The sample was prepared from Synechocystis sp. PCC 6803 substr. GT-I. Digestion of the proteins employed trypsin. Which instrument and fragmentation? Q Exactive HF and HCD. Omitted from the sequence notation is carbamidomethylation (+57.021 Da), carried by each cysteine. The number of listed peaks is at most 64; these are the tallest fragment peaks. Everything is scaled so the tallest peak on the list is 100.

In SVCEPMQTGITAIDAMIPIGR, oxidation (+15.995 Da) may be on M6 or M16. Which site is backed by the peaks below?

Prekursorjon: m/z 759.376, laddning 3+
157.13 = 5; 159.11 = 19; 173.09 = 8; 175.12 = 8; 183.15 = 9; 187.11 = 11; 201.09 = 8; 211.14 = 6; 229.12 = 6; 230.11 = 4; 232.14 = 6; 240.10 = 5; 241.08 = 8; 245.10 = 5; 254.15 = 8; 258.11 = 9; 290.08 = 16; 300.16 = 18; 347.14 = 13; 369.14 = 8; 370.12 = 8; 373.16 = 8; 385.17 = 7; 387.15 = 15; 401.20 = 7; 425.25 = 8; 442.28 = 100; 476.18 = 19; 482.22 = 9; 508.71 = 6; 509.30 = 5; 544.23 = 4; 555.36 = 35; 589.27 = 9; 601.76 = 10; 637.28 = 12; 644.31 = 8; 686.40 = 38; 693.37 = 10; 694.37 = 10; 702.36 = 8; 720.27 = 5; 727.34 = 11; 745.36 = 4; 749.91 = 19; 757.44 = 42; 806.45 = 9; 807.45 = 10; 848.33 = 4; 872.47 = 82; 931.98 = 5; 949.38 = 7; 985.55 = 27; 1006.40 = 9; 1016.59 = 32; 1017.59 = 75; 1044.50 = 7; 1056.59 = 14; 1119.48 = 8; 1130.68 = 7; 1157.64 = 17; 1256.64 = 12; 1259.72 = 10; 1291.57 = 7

y6 at 686.40, y7 at 757.44 and y8 at 872.47 can be matched with the modification on M6, but not with it on M16. The position is M6, as in SVCEPM[Oxidation]QTGITAIDAMIPIGR.

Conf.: 0.99
What each peak is: 159.11: a2, 173.09: int TA, 175.12: y1, 183.15: int IP-CO, 187.11: b2, 211.14: int IP, 229.12: int ID, 230.11: int QT, 232.14: y2, 245.10: int PM[Oxidation], 290.08: int CE, 300.16: int AID, 347.14: b3, 373.16: int PM[Oxidation]Q, 401.20: int TAID, 425.25: y4-NH3, 442.28: y4, 476.18: b4, 555.36: y5, 644.31: int PM[Oxidation]QTGI, 686.40: y6, 720.27: b6, 757.44: y7, 848.33: b7, 872.47: y8, 949.38: b8, 985.55: y9, 1006.40: b9, 1056.59: y10, 1119.48: b10, 1157.64: y11, 1291.57: b12
Likely co-fragmented peptide: QEELPIIGNFSLR (2+), giving 258.11: b2, 387.15: b3, 693.37: y6, 806.45: y7, 1016.59: y9